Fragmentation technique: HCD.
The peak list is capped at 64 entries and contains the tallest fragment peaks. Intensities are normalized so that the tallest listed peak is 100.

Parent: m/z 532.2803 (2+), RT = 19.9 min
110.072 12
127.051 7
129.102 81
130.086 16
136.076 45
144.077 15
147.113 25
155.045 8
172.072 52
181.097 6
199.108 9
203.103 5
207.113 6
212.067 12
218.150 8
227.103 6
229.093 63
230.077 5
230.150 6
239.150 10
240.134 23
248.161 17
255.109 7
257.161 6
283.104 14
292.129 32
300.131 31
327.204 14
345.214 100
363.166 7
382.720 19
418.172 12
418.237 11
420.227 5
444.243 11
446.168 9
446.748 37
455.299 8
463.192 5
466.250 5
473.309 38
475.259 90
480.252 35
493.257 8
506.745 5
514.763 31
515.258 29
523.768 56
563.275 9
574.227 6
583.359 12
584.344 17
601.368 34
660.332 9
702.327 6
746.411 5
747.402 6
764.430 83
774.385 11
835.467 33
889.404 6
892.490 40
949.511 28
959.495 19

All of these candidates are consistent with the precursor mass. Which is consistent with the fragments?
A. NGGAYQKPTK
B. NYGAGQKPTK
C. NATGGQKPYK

Select A (NGGAYQKPTK). b and y ions with a match: 17 for A, 8 for B and 3 for C.

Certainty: 99%
Fragment assignments: y3 = 345.214 | y9²⁺ = 475.259 | y6 = 764.430 | y1-H2O = 129.102 | b3 = 229.093 | parent-NH3²⁺ = 523.768 | b2 = 172.072 | immonium Y = 136.076 | y8 = 892.490 | y4 = 473.309 | y8²⁺ = 446.748 | y5 = 601.368 | y7 = 835.467 | YQ internal = 292.129 | b4 = 300.131 | y9 = 949.511 | y1 = 147.113 | y6²⁺ = 382.720 | y2 = 248.161 | y5-NH3 = 584.344 | y1-NH3 = 130.086 | a2 = 144.077 | y3-H2O = 327.204 | b4-NH3 = 283.104 | b3-NH3 = 212.067 | y5-H2O = 583.359 | y7²⁺ = 418.237 | PT internal = 199.108 | b5-NH3 = 446.168 | y4-H2O = 455.299 | b2-NH3 = 155.045 | AYQ internal = 363.166 | b7-NH3 = 702.327 | y6-NH3 = 747.402 | b6-NH3 = 574.227 | PT-H2O internal = 181.097 | y2-H2O = 230.150 | QK internal = 257.161 | YQK internal = 420.227 | y9-H2O²⁺ = 466.250 | b5 = 463.192